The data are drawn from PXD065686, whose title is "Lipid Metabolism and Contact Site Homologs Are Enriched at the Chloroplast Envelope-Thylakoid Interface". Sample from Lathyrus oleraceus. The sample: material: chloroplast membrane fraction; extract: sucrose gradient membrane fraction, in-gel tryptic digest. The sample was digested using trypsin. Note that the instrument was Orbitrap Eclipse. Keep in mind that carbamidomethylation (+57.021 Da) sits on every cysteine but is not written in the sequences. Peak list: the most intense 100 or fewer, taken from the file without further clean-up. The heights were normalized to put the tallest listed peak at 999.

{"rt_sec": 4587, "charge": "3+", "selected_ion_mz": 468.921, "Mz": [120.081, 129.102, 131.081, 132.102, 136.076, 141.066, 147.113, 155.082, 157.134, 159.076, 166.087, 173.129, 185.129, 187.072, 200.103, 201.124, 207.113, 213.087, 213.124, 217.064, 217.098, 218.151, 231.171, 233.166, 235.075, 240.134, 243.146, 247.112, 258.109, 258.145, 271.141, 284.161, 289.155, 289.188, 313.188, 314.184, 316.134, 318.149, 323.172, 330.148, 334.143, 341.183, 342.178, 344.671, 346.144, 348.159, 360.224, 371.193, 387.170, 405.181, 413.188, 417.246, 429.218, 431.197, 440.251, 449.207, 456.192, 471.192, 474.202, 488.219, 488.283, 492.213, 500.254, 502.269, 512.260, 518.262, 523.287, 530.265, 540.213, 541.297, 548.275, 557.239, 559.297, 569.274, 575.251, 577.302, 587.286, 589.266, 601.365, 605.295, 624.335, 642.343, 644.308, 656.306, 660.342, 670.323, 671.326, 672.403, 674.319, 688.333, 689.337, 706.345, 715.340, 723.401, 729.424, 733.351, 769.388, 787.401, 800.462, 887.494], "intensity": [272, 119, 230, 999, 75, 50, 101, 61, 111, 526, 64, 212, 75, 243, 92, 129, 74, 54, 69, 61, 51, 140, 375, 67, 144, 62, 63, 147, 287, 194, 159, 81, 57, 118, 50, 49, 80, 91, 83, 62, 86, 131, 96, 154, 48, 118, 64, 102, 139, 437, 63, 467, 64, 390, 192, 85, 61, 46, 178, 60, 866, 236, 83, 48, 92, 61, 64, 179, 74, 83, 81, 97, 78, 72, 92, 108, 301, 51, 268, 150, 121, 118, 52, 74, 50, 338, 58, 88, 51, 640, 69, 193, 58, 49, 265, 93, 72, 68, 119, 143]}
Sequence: DAALFSAGAIAGAAAK, probability 99%
Calculated monoisotopic mass: 1403.7409 Da
Explained intensity: 37%
Bond coverage: 14 of 15
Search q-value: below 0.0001
Protein match: Uncharacterized protein (KIW84_034204, A0A9D4Y2V5)
Location: 108-123
Organism: Pisum sativum
Peak identities: immonium F at 120.081, y(1)-H2O at 129.102, y(1) at 147.113, a(2) at 159.076, b(2) at 187.072, AGA internal at 200.103, y(2)-NH3 at 201.124, y(2) at 218.151, b(3) at 258.109, AGAA internal at 271.141, y(3) at 289.188, AGAI internal at 313.188, y(4) at 360.224, b(4) at 371.193, y(5) at 417.246, y(6) at 488.283, b(5)-H2O at 500.254, b(5) at 518.262, a(6) at 577.302, b(6)-H2O at 587.286, y(7) at 601.365, b(6) at 605.295, y(8) at 672.403, b(8)-H2O at 715.340, y(9) at 729.424, b(8) at 733.351, y(10) at 800.462, y(11) at 887.494
Further peaks fit a co-eluting peptide: SAVM(ox)SLTVL, 2+, precursor 468.76. Ions: y(1) at 132.102, y(2) at 231.171, b(3) at 258.145, b(4) at 405.181, b(5) at 492.213, b(7) at 706.345